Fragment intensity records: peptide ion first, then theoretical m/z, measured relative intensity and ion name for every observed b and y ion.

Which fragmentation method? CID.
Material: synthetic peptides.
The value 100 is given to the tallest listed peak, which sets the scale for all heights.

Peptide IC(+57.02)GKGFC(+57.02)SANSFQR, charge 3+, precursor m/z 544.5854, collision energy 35
    {175.1190, 3%} (y1)
    {258.6336, 2%} (b5(2+))
    {274.1220, 14%} (b2)
    {303.1775, 5%} (y2)
    {326.1641, 3%} (y5(2+))
    {331.1435, 2%} (b3)
    {405.1987, 3%} (y7(2+))
    {412.1831, 10%} (b7(2+))
    {450.2459, 15%} (y3)
    {455.6991, 5%} (b8(2+))
    {459.2384, 3%} (b4)
    {485.2140, 6%} (y8(2+))
    {491.2177, 18%} (b9(2+))
    {516.2599, 6%} (b5)
    {537.2780, 26%} (y4)
    {558.7482, 1%} (y9(2+))
    {591.7552, 7%} (b11(2+))
    {651.3209, 45%} (y5)
    {663.3283, 5%} (b6)
    {679.8171, 100%} (y12(2+))
    {722.3580, 8%} (y6)
    {729.3187, 4%} (b13(2+))
    {759.8325, 76%} (y13(2+))
    {809.3900, 9%} (y7)
    {823.3589, 5%} (b7)
    {910.3910, 2%} (b8)
    {981.4281, 4%} (b9)

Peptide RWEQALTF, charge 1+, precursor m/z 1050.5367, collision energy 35
    {343.1877, 20%} (b2)
    {380.2180, 2%} (y3)
    {472.2303, 100%} (b3)
    {579.3137, 3%} (y5)
    {600.2889, 35%} (b4)
    {671.3260, 30%} (b5)
    {708.3563, 1%} (y6)
    {784.4100, 48%} (b6)
    {885.4577, 95%} (b7)
    {894.4356, 6%} (y7)

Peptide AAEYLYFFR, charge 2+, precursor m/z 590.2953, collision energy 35
    {175.1190, 3%} (y1)
    {272.1241, 12%} (b3)
    {322.1874, 25%} (y2)
    {373.2052, 1%} (y5(2+))
    {435.1874, 16%} (b4)
    {454.7369, 13%} (y6(2+))
    {469.2558, 58%} (y3)
    {519.2582, 20%} (y7(2+))
    {548.2715, 60%} (b5)
    {554.7767, 5%} (y8(2+))
    {632.3191, 100%} (y4)
    {711.3348, 27%} (b6)
    {745.4032, 39%} (y5)
    {858.4033, 15%} (b7)
    {908.4665, 36%} (y6)
    {1005.4716, 7%} (b8)
    {1037.5090, 12%} (y7)

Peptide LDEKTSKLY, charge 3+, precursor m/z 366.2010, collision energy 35
    {182.0812, 4%} (y1)
    {229.1183, 9%} (b2)
    {295.1652, 2%} (y2)
    {306.1736, 2%} (y5(2+))
    {358.1609, 1%} (b3)
    {370.2211, 1%} (y6(2+))
    {401.7189, 1%} (b7(2+))
    {434.7424, 30%} (y7(2+))
    {458.2609, 2%} (b8(2+))
    {486.2558, 2%} (b4)
    {492.2558, 100%} (y8(2+))
    {510.2922, 4%} (y4)
    {611.3399, 2%} (y5)

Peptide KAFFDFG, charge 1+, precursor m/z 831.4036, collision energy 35
    {338.1347, 2%} (y3)
    {347.2078, 14%} (b3)
    {485.2031, 3%} (y4)
    {494.2762, 34%} (b4)
    {609.3031, 100%} (b5)
    {632.2715, 9%} (y5)
    {703.3086, 4%} (y6)
    {756.3715, 99%} (b6)

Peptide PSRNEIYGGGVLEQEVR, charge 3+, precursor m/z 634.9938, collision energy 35
    {274.1874, 9%} (y2)
    {292.6430, 2%} (b5(2+))
    {330.6692, 1%} (y5(2+))
    {341.1932, 2%} (b3)
    {349.1850, 6%} (b6(2+))
    {387.2112, 13%} (y6(2+))
    {403.2299, 9%} (y3)
    {430.7167, 7%} (b7(2+))
    {436.7455, 4%} (y7(2+))
    {455.2361, 2%} (b4)
    {459.2274, 6%} (b8(2+))
    {465.2562, 4%} (y8(2+))
    {487.7382, 4%} (b9(2+))
    {493.7669, 6%} (y9(2+))
    {516.2489, 31%} (b10(2+))
    {522.2776, 5%} (y10(2+))
    {531.2885, 31%} (y4)
    {565.7831, 82%} (b11(2+))
    {584.2787, 10%} (b5)
    {603.8093, 16%} (y11(2+))
    {622.3251, 51%} (b12(2+))
    {660.3311, 69%} (y5)
    {686.8464, 24%} (b13(2+))
    {697.3628, 23%} (b6)
    {724.8726, 2%} (y13(2+))
    {750.8757, 6%} (b14(2+))
    {773.4152, 100%} (y6)
    {815.3970, 24%} (b15(2+))
    {859.9446, 1%} (y15(2+))
    {860.4261, 14%} (b7)
    {864.9312, 18%} (b16(2+))
    {872.4836, 7%} (y7)
    {903.4607, 4%} (y16(2+))
    {917.4476, 6%} (b8)
    {929.5051, 8%} (y8)
    {974.4690, 5%} (b9)
    {986.5266, 7%} (y9)
    {1031.4905, 12%} (b10)
    {1043.5480, 14%} (y10)
    {1130.5588, 13%} (b11)
    {1206.6113, 5%} (y11)
    {1243.6429, 2%} (b12)

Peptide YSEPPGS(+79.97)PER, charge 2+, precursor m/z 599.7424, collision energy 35
    {175.1190, 2%} (y1)
    {251.1026, 8%} (b2)
    {304.1616, 1%} (y2)
    {361.6471, 40%} (y6(2+))
    {380.1452, 13%} (b3)
    {401.2143, 12%} (y3)
    {410.1735, 49%} (y7(2+))
    {474.6948, 9%} (y8(2+))
    {477.1980, 5%} (b4)
    {518.2108, 3%} (y9(2+))
    {568.2126, 26%} (y4)
    {574.2507, 6%} (b5)
    {625.2341, 6%} (y5)
    {631.2722, 5%} (b6)
    {722.2869, 12%} (y6)
    {798.2706, 2%} (b7)
    {819.3397, 100%} (y7)
    {948.3823, 3%} (y8)
    {1024.3660, 4%} (b9)
    {1035.4143, 3%} (y9)

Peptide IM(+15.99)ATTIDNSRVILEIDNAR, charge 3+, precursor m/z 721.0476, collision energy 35
    {261.1267, 5%} (b2)
    {294.6586, 1%} (y5(2+))
    {332.1638, 3%} (b3)
    {360.1990, 3%} (y3)
    {433.2115, 2%} (b4)
    {475.2259, 3%} (y4)
    {560.2768, 3%} (b10(2+))
    {588.3100, 6%} (y5)
    {609.8110, 3%} (b11(2+))
    {643.3647, 2%} (y11(2+))
    {647.3433, 3%} (b6)
    {666.3530, 4%} (b12(2+))
    {700.3862, 18%} (y12(2+))
    {757.8997, 13%} (y13(2+))
    {762.3702, 1%} (b7)
    {787.4163, 2%} (b14(2+))
    {814.4418, 10%} (y14(2+))
    {830.4366, 9%} (y7)
    {843.9584, 16%} (b15(2+))
    {864.9656, 18%} (y15(2+))
    {901.4719, 1%} (b16(2+))
    {915.4894, 27%} (y16(2+))
    {943.5208, 8%} (y8)
    {951.0080, 100%} (y17(2+))
    {994.0119, 1%} (b18(2+))
    {1024.5256, 8%} (y18(2+))

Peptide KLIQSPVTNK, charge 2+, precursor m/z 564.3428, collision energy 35
    {242.1863, 12%} (b2)
    {261.1557, 12%} (y2)
    {279.6659, 1%} (y5(2+))
    {323.1819, 2%} (y6(2+))
    {355.2704, 21%} (b3)
    {362.2034, 25%} (y3)
    {434.2686, 3%} (b8(2+))
    {443.7533, 2%} (y8(2+))
    {461.2718, 2%} (y4)
    {483.3289, 10%} (b4)
    {491.2900, 3%} (b9(2+))
    {500.2953, 6%} (y9(2+))
    {558.3246, 22%} (y5)
    {570.3610, 4%} (b5)
    {645.3566, 62%} (y6)
    {667.4138, 2%} (b6)
    {766.4822, 34%} (b7)
    {773.4152, 46%} (y7)
    {867.5298, 22%} (b8)
    {886.4993, 100%} (y8)
    {981.5728, 19%} (b9)
    {999.5833, 71%} (y9)

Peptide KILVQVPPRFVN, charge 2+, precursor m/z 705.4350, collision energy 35
    {242.1863, 3%} (b2)
    {341.2365, 5%} (b6(2+))
    {355.2704, 8%} (b3)
    {379.1976, 1%} (y3)
    {389.7629, 3%} (b7(2+))
    {414.7400, 2%} (y7(2+))
    {438.2893, 3%} (b8(2+))
    {454.3388, 11%} (b4)
    {478.7693, 3%} (y8(2+))
    {516.3398, 4%} (b9(2+))
    {528.3035, 5%} (y9(2+))
    {535.2987, 7%} (y4)
    {582.3973, 22%} (b5)
    {584.8455, 6%} (y10(2+))
    {589.8740, 26%} (b10(2+))
    {632.3515, 9%} (y5)
    {639.4083, 69%} (b11(2+))
    {641.3875, 9%} (y11(2+))
    {681.4658, 56%} (b6)
    {729.4042, 100%} (y6)
    {778.5186, 3%} (b7)
    {828.4727, 29%} (y7)
    {875.5713, 1%} (b8)
    {956.5312, 23%} (y8)
    {1031.6724, 2%} (b9)
    {1055.5996, 12%} (y9)
    {1168.6837, 13%} (y10)
    {1178.7408, 1%} (b10)
    {1277.8092, 2%} (b11)
    {1281.7678, 6%} (y11)

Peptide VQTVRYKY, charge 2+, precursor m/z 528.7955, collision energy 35
    {182.0812, 7%} (y1)
    {228.1343, 9%} (b2)
    {292.6794, 32%} (b5(2+))
    {329.1819, 2%} (b3)
    {364.7081, 35%} (y5(2+))
    {374.2110, 15%} (b6(2+))
    {415.2320, 20%} (y6(2+))
    {428.2504, 2%} (b4)
    {438.2585, 100%} (b7(2+))
    {473.2395, 1%} (y3)
    {479.2613, 4%} (y7(2+))
    {584.3515, 3%} (b5)
    {629.3406, 1%} (y4)
    {728.4090, 13%} (y5)
    {747.4148, 13%} (b6)
    {829.4567, 19%} (y6)
    {875.5098, 10%} (b7)

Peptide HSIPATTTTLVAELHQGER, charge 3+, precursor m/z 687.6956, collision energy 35
    {225.0982, 6%} (b2)
    {313.6539, 2%} (y5(2+))
    {338.1823, 6%} (b3)
    {361.1830, 5%} (y3)
    {370.1959, 1%} (y6(2+))
    {435.2350, 1%} (b4)
    {470.2358, 4%} (y8(2+))
    {489.2416, 9%} (y4)
    {512.2771, 3%} (b10(2+))
    {519.7700, 3%} (y9(2+))
    {561.8113, 5%} (b11(2+))
    {576.3120, 2%} (y10(2+))
    {597.3299, 2%} (b12(2+))
    {607.3198, 1%} (b6)
    {626.3005, 19%} (y5)
    {661.8512, 3%} (b13(2+))
    {677.3597, 2%} (y12(2+))
    {739.3846, 9%} (y6)
    {778.4073, 6%} (y14(2+))
    {786.9227, 4%} (b15(2+))
    {813.9259, 1%} (y15(2+))
    {850.9520, 3%} (b16(2+))
    {862.4523, 100%} (y16(2+))
    {868.4272, 9%} (y7)
    {910.4629, 3%} (b9)
    {918.9943, 34%} (y17(2+))
    {939.4643, 19%} (y8)
    {943.9839, 4%} (b18(2+))
    {962.5104, 23%} (y18(2+))
    {1023.5469, 4%} (b10)
    {1038.5327, 11%} (y9)
    {1122.6154, 2%} (b11)
    {1151.6167, 2%} (y10)
    {1252.6644, 1%} (y11)
    {1322.6951, 1%} (b13)
    {1435.7792, 1%} (b14)

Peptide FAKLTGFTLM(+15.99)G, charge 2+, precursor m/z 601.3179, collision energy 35
    {219.1128, 5%} (b2)
    {223.0747, 52%} (y2)
    {281.1734, 2%} (b5(2+))
    {336.1588, 17%} (y3)
    {347.2078, 9%} (b3)
    {437.2065, 52%} (y4)
    {460.2918, 24%} (b4)
    {490.2842, 16%} (b9(2+))
    {492.2652, 5%} (y9(2+))
    {527.7837, 8%} (y10(2+))
    {561.3395, 58%} (b5)
    {563.8019, 100%} (b10(2+))
    {584.2748, 42%} (y5)
    {618.3610, 11%} (b6)
    {641.2963, 15%} (y6)
    {742.3440, 21%} (y7)
    {765.4294, 85%} (b7)
    {855.4280, 12%} (y8)
    {866.4771, 17%} (b8)
    {979.5612, 62%} (b9)
    {983.5230, 9%} (y9)
    {1054.5602, 3%} (y10)

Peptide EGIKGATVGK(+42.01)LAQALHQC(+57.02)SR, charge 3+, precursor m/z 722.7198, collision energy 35
    {262.1510, 2%} (y2)
    {275.6237, 1%} (y4(2+))
    {300.1554, 2%} (b3)
    {344.1532, 7%} (y5(2+))
    {400.6952, 4%} (y6(2+))
    {422.1816, 7%} (y3)
    {428.2504, 2%} (b4)
    {436.2138, 3%} (y7(2+))
    {485.2718, 2%} (b5)
    {492.2797, 2%} (b10(2+))
    {500.2431, 5%} (y8(2+))
    {535.7617, 9%} (y9(2+))
    {548.8217, 5%} (b11(2+))
    {550.2402, 16%} (y4)
    {556.3090, 5%} (b6)
    {584.3402, 5%} (b12(2+))
    {592.3036, 7%} (y10(2+))
    {648.3695, 10%} (b13(2+))
    {657.3566, 9%} (b7)
    {677.3564, 6%} (y11(2+))
    {683.8881, 14%} (b14(2+))
    {687.2991, 31%} (y5)
    {705.8672, 22%} (y12(2+))
    {740.4301, 5%} (b15(2+))
    {755.4014, 5%} (y13(2+))
    {756.4250, 8%} (b8)
    {800.3832, 20%} (y6)
    {805.9252, 15%} (y14(2+))
    {808.9596, 9%} (b16(2+))
    {813.4465, 1%} (b9)
    {841.4438, 30%} (y15(2+))
    {869.9545, 100%} (y16(2+))
    {871.4203, 20%} (y7)
    {872.9888, 8%} (b17(2+))
    {934.0020, 16%} (y17(2+))
    {953.0042, 13%} (b18(2+))
    {983.5520, 8%} (b10)
    {990.5440, 8%} (y18(2+))
    {996.5202, 4%} (b19(2+))
    {999.4789, 11%} (y8)
    {1019.0547, 5%} (y19(2+))
    {1070.5160, 10%} (y9)
    {1096.6361, 2%} (b11)
    {1167.6732, 4%} (b12)
    {1183.6001, 3%} (y10)
    {1366.7689, 1%} (b14)
    {1410.7271, 1%} (y12)